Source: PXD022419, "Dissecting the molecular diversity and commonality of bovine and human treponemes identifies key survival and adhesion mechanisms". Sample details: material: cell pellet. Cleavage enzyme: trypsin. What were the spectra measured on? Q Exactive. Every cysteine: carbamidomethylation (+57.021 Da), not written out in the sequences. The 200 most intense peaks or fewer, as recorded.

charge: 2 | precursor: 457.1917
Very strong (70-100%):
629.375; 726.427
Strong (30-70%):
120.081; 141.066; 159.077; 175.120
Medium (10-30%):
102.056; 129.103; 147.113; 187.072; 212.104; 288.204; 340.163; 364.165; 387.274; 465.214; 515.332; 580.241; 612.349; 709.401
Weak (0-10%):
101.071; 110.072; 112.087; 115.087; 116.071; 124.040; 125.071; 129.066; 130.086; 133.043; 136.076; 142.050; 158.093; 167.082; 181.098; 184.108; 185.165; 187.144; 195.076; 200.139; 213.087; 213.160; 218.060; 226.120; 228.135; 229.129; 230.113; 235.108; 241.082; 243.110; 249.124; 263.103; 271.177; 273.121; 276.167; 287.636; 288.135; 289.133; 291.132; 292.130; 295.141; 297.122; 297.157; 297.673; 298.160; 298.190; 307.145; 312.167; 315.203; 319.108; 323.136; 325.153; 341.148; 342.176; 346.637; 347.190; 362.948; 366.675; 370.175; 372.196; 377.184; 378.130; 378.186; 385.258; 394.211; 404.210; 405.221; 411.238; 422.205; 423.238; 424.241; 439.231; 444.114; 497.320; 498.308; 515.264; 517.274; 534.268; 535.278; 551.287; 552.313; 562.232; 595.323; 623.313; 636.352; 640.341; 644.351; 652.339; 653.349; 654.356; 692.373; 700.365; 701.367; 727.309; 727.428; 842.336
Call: ADFDTGCK, probability 0.99
Modifications: only the fixed ones; Explained intensity: 26%; Protein: KaiC-like domain-containing protein (HMPREF9195_00760, A0AA87NS20); Location: 209-216
Ion assignments: y1 (147.113), y2 (307.145), y3 (364.165), y4 (465.214), y5 (580.241), y6 (727.309), y7 (842.336), b2 (187.072), y1-H2O (129.103), y1-NH3 (130.086), y2-H2O (289.133), y5-H2O (562.232), a2 (159.077), int. TGC (319.108), int. DFD (378.130), imm. F (120.081), imm. C(cam) (133.043)
Likely interfering peptide: GEPNQVIR, 2+, precursor 456.75. Ions: y1 (175.120), y2 (288.204), y3 (387.274), y4 (515.332), y5 (629.375), y6 (726.427)